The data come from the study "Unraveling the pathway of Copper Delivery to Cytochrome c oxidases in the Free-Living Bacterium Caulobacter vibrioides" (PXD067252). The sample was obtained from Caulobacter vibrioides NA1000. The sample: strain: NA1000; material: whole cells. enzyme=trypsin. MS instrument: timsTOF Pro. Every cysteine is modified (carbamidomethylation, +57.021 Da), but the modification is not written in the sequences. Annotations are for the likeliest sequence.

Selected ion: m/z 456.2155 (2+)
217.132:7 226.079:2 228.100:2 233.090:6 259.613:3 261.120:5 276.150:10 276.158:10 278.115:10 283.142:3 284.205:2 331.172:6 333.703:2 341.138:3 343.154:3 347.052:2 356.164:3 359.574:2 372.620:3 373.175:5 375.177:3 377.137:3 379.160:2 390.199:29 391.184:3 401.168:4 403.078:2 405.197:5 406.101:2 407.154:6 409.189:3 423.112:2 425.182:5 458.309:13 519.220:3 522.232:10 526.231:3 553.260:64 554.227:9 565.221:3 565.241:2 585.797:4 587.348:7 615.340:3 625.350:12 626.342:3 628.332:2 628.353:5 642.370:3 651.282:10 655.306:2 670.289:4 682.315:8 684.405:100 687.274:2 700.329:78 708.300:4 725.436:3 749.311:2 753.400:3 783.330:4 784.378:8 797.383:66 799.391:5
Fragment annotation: 700.329 [y5] | 797.383 [y6] | 553.260 [y4] | 390.199 [y3] | 522.232 [b5] | 278.115 [int. YN] | 276.158 [y2] | 554.227 [int. FYNE] | 682.315 [y5-H2O] | 407.154 [int. YNE] | 373.175 [y3-NH3] | 425.182 [int. FYN]
Suggested sequence: GGPFYNEK
How sure: very high
PTMs: none | Chemical formula: C42H58N10O13 | Calculated monoisotopic mass: 910.4185 Da | Share of listed intensity explained: 49% | Cleavages seen: 5 of 7 | Taxon: Caulobacter vibrioides | Observed mass: 910.416 Da | Order not fixed by the main ion series: E7-K8